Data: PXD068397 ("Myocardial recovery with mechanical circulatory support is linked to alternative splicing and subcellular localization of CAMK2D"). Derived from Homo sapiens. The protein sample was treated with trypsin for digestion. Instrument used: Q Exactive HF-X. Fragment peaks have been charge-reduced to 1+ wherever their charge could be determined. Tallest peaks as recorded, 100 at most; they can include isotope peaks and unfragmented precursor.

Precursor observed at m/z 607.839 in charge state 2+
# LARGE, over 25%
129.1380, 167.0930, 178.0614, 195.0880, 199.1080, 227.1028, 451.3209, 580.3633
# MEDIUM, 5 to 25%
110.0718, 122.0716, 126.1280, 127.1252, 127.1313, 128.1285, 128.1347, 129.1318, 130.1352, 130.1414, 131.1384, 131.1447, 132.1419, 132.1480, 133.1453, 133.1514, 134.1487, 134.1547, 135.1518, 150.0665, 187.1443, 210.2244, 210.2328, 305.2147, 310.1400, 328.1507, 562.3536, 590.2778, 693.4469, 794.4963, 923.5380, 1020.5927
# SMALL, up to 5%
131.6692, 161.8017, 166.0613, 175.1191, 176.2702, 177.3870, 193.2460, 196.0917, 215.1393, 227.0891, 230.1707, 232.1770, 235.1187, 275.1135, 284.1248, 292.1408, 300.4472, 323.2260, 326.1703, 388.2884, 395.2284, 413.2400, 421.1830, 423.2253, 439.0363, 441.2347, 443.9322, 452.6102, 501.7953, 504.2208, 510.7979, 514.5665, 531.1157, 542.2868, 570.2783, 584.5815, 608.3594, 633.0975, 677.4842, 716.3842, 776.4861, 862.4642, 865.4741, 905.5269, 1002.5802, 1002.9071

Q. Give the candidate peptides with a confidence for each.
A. GHPETLEK[TMTpro], confident, 99%

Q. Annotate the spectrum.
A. y1 = 451.3209, y2 = 580.3633, y3 = 693.4469, y4 = 794.4963, y5 = 923.5380, y6 = 1020.5927, y6++ = 510.7979, b2 = 195.0880, b3 = 292.1408, b4 = 421.1830, y2-H2O = 562.3536, y4-H2O = 776.4861, y5-H2O = 905.5269, y6-H2O = 1002.5802, y6-H2O++ = 501.7953, b5-H2O = 504.2208, a2 = 167.0930, internal TL-CO = 187.1443, internal PE-CO = 199.1080, internal TL = 215.1393, internal PE = 227.1028, internal HP = 235.1187, internal PET-H2O = 310.1400, internal PET = 328.1507, internal PETL = 441.2347, internal PETLE = 570.2783, immonium H = 110.0718, cleaved tag = 305.2147, reporter ion = 126.1280, reporter ion = 127.1252, reporter ion = 127.1313, reporter ion = 128.1285, reporter ion = 128.1347, reporter ion = 129.1318, reporter ion = 129.1380, reporter ion = 130.1352, reporter ion = 130.1414, reporter ion = 131.1384, reporter ion = 131.1447, reporter ion = 132.1419, reporter ion = 132.1480, reporter ion = 133.1453, reporter ion = 133.1514, reporter ion = 134.1487, reporter ion = 134.1547, reporter ion = 135.1518, b2 M+1 = 196.0917

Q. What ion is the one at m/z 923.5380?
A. m/z 923.5380 is due to y5, that is, the last 5 residues (ETLEK), charge 1+.

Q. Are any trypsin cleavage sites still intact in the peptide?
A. No, none.

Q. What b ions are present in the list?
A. b2, b3 and b4.

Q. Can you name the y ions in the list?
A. y1, y2, y3, y4, y5 and y6.